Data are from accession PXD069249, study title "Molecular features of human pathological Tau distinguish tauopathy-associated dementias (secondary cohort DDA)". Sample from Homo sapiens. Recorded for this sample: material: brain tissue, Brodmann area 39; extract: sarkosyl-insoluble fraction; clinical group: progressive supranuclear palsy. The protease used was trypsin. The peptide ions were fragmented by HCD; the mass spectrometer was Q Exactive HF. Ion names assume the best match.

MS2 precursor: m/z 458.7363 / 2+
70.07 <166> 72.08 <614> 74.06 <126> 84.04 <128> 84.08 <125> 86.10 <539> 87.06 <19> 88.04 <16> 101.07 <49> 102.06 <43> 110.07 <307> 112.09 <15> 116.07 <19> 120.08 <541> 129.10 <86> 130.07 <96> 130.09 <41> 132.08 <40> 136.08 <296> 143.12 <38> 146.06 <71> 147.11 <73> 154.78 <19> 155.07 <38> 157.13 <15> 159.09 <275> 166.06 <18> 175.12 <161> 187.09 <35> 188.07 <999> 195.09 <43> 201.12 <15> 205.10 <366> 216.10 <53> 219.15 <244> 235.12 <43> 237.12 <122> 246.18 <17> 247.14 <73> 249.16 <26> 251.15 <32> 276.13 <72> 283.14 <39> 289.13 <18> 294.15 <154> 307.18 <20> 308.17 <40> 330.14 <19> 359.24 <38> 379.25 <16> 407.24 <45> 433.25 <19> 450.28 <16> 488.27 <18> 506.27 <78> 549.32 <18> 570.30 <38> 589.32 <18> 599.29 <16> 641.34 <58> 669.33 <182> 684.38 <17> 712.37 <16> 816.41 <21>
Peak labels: y1 +W 205.10; y2 +A 276.13; b3 +VGH 294.15; b4 +L 407.24; b5 +Y 570.30; b6 +A 641.34; b7 +A 712.37; y1-H2O 187.09; a2 129.10; a7 684.38; internal GH 195.09; internal HL 251.15; internal GHL 308.17; immonium V 72.08; immonium L/I 86.10; immonium H 110.07; immonium Y 136.08; immonium W 159.09
Proposed sequence: VGHLYAAW
ID confidence: likely, 75%
Observed mass: 915.458 Da